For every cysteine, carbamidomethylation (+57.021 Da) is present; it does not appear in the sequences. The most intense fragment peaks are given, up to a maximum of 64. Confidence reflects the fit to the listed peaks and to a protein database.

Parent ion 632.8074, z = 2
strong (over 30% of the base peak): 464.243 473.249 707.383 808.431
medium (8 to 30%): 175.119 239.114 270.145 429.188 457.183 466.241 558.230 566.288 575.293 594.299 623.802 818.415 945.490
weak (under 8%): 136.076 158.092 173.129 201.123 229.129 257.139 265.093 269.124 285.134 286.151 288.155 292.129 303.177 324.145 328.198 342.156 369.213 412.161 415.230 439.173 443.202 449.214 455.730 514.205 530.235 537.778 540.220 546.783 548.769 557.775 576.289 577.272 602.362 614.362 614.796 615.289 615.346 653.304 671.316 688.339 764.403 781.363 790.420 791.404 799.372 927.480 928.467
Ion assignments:
136.076	imm(Y)
158.092	y1-NH3
175.119	y1
239.114	int. HT
257.139	int. FH-CO
285.134	int. FH
286.151	y2-NH3
292.129	a3
303.177	y2
342.156	int. GFH
429.188	a4
439.173	b4-H2O
443.202	int. GFHT
449.214	y3-NH3
457.183	b4
464.243	y7-H2O++
466.241	y3
473.249	y7++
530.235	a5
537.778	y8-H2O++
540.220	b5-H2O
546.783	y8++
558.230	b5
566.288	y9-H2O++
575.293	y9++
576.289	y4-H2O
577.272	y4-NH3
594.299	y4
623.802	precursor-H2O++
653.304	b6-H2O
671.316	b6
707.383	y5
781.363	b7-H2O
790.420	y6-H2O
791.404	y6-NH3
799.372	b7
808.431	y6
927.480	y7-H2O
928.467	y7-NH3
945.490	y7
First choice: DGFHTLQYQR, probability 99%
Theoretical neutral mass: 1263.5996 Da | Share of listed intensity explained: 83% | Backbone bonds with an ion: 9 of 9 | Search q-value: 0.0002 | Protein: Disks large-associated protein 2 (Dlgap2, Q8BJ42) | Residues: 208-217 | Organism: Mus musculus | Precursor neutral mass: 1263.600 Da

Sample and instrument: The sample was obtained from Mus musculus. Recorded for this sample: genotype: PSD95-GFP knock-in, Cre in CaMKII excitatory neurons; neuron type: excitatory; extract: GFP nanobody pull-down of PSD95 complexes. The proteins were cleaved with trypsin. Mass spectrometer: LTQ. Fragmentation method: HCD.